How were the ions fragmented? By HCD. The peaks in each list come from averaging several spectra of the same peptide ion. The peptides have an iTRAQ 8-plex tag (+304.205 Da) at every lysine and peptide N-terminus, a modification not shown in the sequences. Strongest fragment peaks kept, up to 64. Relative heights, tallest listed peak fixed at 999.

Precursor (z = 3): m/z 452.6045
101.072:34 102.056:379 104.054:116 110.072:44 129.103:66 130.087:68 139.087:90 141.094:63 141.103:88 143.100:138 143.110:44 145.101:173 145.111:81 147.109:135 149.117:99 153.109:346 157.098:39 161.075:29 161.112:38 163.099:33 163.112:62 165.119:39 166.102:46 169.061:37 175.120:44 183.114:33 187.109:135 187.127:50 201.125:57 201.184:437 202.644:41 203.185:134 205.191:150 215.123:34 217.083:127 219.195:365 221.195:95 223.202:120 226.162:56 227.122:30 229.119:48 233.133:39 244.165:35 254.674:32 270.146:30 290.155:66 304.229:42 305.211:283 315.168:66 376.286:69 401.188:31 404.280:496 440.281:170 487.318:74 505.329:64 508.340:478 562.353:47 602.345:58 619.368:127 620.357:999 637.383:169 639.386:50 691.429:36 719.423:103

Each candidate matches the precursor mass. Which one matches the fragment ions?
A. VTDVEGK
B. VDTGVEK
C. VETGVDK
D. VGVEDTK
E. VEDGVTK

A fits best.

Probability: 99%
Annotation: 102.056 = Imm-E, 226.162 = y1^2, 254.674 = y2^2, 305.211 = tag ion, 376.286 = a1, 404.280 = b1, 487.318 = b2-18, 505.329 = b2, 508.340 = y2, 602.345 = b3-18, 619.368 = y3-18, 620.357 = b3, 637.383 = y3, 691.429 = a4, 719.423 = b4